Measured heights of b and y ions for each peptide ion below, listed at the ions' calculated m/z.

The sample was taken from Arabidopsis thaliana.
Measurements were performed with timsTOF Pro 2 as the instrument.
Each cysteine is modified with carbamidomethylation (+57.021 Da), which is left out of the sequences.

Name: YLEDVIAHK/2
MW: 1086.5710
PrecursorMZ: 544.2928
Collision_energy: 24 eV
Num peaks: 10
277.155 52 b2
284.172 65 y2
468.293 73 y4
521.224 57 b4
620.293 46 b5
682.388 63 y6
733.377 63 b6
811.431 100 y7
924.515 38 y8
941.473 54 b8

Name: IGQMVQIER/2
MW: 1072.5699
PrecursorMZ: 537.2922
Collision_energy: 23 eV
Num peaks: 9
299.171 57 b3
430.212 59 b4
529.280 46 b5
545.304 25 y4
644.373 79 y5
770.423 22 b7
775.413 100 y6
903.472 39 y7
960.493 80 y8

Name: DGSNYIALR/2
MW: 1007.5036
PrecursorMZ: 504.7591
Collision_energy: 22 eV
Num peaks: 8
359.240 62 y3
374.131 53 b4
472.324 62 y4
635.388 100 y5
650.278 39 b6
721.315 52 b7
749.430 89 y6
836.462 49 y7

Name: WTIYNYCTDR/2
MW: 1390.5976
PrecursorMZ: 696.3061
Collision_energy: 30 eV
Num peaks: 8
288.134 83 b2
290.146 100 y2
391.194 51 y3
714.288 71 y5
828.331 64 y6
991.394 97 y7
1104.478 42 y8
1205.526 40 y9

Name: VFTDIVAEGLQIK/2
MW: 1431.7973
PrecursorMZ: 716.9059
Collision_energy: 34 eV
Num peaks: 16
247.144 92 b2
463.219 100 b4
501.340 57 y4
558.361 38 y5
576.303 41 b5
675.371 45 b6
687.404 69 y6
758.441 43 y7
857.509 81 y8
932.472 39 b9
970.593 37 y9
1045.556 56 b10
1085.620 46 y10
1173.615 70 b11
1186.668 82 y11
1333.736 53 y12

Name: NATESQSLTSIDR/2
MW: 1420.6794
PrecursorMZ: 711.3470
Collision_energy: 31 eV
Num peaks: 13
290.146 53 y2
403.230 28 y3
416.178 100 b4
490.262 32 y4
503.210 36 b5
591.310 32 y5
631.268 39 b6
704.394 41 y6
791.426 68 y7
919.484 72 y8
1006.516 44 y9
1135.559 25 y10
1247.575 47 b12

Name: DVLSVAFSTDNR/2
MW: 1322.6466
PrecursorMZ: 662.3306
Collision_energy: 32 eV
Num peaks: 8
415.219 59 b4
514.287 35 b5
592.269 100 y5
739.337 66 y6
810.374 77 y7
909.442 40 y8
996.474 36 y9
1109.559 21 y10

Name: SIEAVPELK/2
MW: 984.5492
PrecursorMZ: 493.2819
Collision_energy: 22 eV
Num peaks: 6
260.197 75 y2
486.292 100 y4
500.271 48 b5
585.361 24 y5
656.398 67 y6
785.440 59 y7

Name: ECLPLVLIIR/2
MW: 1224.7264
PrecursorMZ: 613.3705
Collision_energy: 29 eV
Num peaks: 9
290.081 45 b2
401.287 33 y3
403.165 60 b3
514.371 73 y4
613.440 37 y5
726.524 51 y6
823.576 100 y7
825.454 37 b7
936.660 41 y8

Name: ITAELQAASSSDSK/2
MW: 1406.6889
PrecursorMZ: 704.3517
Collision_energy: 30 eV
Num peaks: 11
415.219 57 b4
528.303 48 b5
610.268 53 y6
681.305 100 y7
727.398 54 b7
752.342 88 y8
880.401 31 y9
885.468 65 b9
972.500 46 b10
993.485 65 y10
1122.527 66 y11

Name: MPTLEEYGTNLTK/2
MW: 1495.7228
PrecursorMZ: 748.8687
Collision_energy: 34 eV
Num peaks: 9
443.232 100 b4
572.275 55 b5
633.357 63 y6
701.317 66 b6
796.420 63 y7
864.381 45 b7
925.463 30 y8
1054.505 33 y9
1136.493 37 b10

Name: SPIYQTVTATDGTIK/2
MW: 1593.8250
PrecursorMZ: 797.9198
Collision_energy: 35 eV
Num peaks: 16
260.197 67 y2
418.266 65 y4
461.239 71 b4
533.293 60 y5
589.298 34 b5
634.341 41 y6
690.346 58 b6
705.378 64 y7
789.414 96 b7
806.425 25 y8
890.462 46 b8
905.494 23 y9
1006.542 100 y10
1062.547 6 b10
1134.600 15 y11
1297.663 37 y12

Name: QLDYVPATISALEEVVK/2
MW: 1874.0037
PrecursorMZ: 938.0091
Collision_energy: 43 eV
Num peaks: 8
520.240 48 b4
619.309 100 b5
716.419 81 y6
874.488 46 y8
888.446 52 b8
987.572 7 y9
1256.710 48 y12
1355.778 52 y13